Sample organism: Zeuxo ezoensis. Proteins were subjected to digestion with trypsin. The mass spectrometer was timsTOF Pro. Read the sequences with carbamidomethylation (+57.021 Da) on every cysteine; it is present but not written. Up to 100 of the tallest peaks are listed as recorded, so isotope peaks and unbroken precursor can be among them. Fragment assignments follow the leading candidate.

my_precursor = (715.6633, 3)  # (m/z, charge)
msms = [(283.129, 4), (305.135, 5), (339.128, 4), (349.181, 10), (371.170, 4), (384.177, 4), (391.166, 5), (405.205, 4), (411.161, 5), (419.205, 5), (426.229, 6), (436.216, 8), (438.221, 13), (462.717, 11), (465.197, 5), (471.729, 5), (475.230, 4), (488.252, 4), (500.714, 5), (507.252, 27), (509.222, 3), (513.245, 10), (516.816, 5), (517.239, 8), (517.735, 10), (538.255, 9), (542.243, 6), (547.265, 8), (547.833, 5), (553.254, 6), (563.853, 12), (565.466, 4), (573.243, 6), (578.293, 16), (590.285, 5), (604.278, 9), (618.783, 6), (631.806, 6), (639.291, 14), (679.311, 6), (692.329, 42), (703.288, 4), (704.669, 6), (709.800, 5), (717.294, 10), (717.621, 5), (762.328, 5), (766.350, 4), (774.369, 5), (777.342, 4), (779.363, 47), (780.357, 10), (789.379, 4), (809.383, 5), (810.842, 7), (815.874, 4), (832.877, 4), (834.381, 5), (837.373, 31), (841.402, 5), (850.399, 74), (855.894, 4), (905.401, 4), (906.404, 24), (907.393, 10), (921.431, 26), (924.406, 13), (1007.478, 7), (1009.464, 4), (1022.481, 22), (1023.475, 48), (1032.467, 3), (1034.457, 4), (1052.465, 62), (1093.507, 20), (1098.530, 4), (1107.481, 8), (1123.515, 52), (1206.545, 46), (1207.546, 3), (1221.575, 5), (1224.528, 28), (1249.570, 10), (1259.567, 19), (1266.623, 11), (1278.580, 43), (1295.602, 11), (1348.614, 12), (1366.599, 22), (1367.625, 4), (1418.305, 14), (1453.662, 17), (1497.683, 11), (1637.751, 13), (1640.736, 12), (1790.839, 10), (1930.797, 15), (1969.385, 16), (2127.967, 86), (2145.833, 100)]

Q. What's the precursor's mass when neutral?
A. Mass (neutral) 2143.968 Da, computed as (m/z − 1.00728) × 3.

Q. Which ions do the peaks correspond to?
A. y3 +SSR (349.181), y4 +S (436.216), y5 +A (507.252), y6 +A (578.293), y7 +N (692.329), y8 +S (779.363), y9 +A (850.399), y10 +A (921.431), y11 +T (1022.481), y12 +A (1093.507), y12 2+ (547.265), y13 +Q (1221.575), b6 (679.311), b7 +S (766.350), b8 +A (837.373), b9 +S (924.406), b9 2+ (462.717), b10 +Q (1052.465), b11 +A (1123.515), b13 +TA (1295.602), b15 +AS (1453.662), y8-NH3 (762.328), y12-H2O 2+ (538.255), b9-H2O (906.404), b9-NH3 (907.393), b10-H2O (1034.457), b10-H2O 2+ (517.735), b11-H2O 2+ (553.254), b12-H2O (1206.545), b12-NH3 2+ (604.278), b13-NH3 (1278.580), b13-H2O 2+ (639.291), b14-H2O (1348.614), a8 (809.383), b12-H2O isotope (1207.546)

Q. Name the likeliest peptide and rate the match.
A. SNSRAYSASQATAASNAASSSR
Match confidence: 99%

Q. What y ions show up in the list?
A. y3, y4, y5, y6, y7, y8, y9, y10, y11, y12 and y13.

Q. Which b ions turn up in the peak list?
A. b6, b7, b8, b9, b10, b11, b13 and b15.

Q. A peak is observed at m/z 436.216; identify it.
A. m/z 436.216 is y4: the last 4 residues (SSSR), charge 1+.

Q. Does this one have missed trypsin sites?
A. 1: after R4.